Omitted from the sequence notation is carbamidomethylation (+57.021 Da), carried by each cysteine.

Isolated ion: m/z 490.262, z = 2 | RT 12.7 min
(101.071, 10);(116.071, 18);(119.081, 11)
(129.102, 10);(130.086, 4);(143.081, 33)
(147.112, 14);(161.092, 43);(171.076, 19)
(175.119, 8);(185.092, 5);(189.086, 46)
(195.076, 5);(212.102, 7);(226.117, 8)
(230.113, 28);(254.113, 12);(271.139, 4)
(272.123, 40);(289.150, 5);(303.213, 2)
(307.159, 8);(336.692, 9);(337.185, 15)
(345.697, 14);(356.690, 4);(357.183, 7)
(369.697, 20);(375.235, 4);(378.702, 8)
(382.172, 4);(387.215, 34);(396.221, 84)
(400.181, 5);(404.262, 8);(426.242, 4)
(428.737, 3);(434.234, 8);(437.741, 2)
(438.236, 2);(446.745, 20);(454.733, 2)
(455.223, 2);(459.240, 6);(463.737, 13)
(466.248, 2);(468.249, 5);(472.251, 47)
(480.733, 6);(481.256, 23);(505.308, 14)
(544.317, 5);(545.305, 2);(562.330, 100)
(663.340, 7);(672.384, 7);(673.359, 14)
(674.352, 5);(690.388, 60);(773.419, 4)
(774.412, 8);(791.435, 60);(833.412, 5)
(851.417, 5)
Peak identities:
- y(1), 147.112
- y(2), 303.213
- y(3), 404.262
- y(4), 505.308
- y(5), 562.330
- y(6), 690.388
- y(6) 2+, 345.697
- y(7), 791.435
- y(7) 2+, 396.221
- y(8) 2+, 446.745
- b(2), 189.086
- b(8), 833.412
- y(1)-H2O, 129.102
- y(1)-NH3, 130.086
- y(5)-H2O, 544.317
- y(5)-NH3, 545.305
- y(6)-H2O, 672.384
- y(6)-NH3, 673.359
- y(6)-H2O 2+, 336.692
- y(6)-NH3 2+, 337.185
- y(7)-H2O, 773.419
- y(7)-NH3, 774.412
- y(7)-H2O 2+, 387.215
- y(8)-H2O 2+, 437.741
- y(8)-NH3 2+, 438.236
- b(2)-H2O, 171.076
- b(3)-H2O, 272.123
- b(4)-H2O, 400.181
- a(2), 161.092
- precursor-H2O 2+, 481.256
- int. TQ-H2O, 212.102
- int. TQ, 230.113
- Imm-Q, 101.071
Proposed peptides:
* STTQGTTRK - 99%
PTMs: none
Explained intensity: 72%
Cleavages seen: 8 of 8
Protein's organism: Homo sapiens
Neutral mass: 978.509 Da
Residues the ladder does not order: none

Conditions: The sample is from Homo sapiens. Proteolysis was carried out with trypsin. The spectra were recorded with HCD fragmentation.